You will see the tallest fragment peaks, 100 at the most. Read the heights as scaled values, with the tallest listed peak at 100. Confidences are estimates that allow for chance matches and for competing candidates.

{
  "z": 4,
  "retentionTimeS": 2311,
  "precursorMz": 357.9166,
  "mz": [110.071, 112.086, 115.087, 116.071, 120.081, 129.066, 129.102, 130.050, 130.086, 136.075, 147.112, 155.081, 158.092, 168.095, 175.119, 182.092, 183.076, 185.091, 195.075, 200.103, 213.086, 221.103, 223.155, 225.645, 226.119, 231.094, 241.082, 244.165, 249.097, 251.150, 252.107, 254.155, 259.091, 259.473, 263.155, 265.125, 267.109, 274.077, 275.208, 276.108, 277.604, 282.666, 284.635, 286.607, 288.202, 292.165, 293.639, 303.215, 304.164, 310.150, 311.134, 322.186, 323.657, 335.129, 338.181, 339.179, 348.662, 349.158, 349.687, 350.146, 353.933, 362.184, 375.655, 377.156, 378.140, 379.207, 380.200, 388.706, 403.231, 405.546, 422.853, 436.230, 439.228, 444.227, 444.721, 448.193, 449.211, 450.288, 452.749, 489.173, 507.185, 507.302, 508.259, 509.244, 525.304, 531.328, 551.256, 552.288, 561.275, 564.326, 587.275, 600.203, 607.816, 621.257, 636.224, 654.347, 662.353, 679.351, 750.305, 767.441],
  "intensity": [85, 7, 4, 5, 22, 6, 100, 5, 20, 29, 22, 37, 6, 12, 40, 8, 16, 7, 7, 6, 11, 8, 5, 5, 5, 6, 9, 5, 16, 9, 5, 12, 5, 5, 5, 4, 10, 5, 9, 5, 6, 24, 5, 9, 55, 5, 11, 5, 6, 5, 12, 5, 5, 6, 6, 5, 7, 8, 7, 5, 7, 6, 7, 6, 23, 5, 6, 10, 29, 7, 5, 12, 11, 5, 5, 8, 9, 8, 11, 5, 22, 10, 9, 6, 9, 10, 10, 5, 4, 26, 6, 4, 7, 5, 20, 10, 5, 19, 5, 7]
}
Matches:
1. QEHEEPDGGFRK | 0.99
Calculated monoisotopic mass: 1427.6430 Da
Precursor error: -4.0 ppm
Share of listed intensity explained: 41%
Backbone bonds with an ion: 7 of 11
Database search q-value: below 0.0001
Protein: Protein phosphatase 1 regulatory subunit 12C (Ppp1r12c, Q3UMT1)
Residues: 674-685
Protein's organism: Mus musculus
Measured neutral mass: 1427.637 Da
Interpreted peaks: 110.071 imm H, 112.086 imm R-NH3, 120.081 imm F, 129.102 y(1)-H2O, 130.086 y(1)-NH3, 147.112 y(1), 225.645 y(3)++, 241.082 b(2)-NH3, 254.155 y(4)++, 259.473 y(7)+++, 282.666 y(5)++, 303.215 y(2), 375.655 b(6)++, 377.156 b(3)-H2O, 378.140 b(3)-NH3, 388.706 y(7)++, 444.227 y(8)-H2O++, 444.721 y(8)-NH3++, 450.288 y(3), 507.185 b(4)-NH3, 507.302 y(4), 564.326 y(5), 636.224 b(5)-NH3, 679.351 y(6), 750.305 b(6)

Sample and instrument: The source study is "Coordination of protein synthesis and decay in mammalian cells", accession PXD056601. The origin of the sample is Mus musculus. Proteins were subjected to digestion with trypsin. The measurements used Orbitrap Exploris 480 as the mass spectrometer and HCD for fragmentation.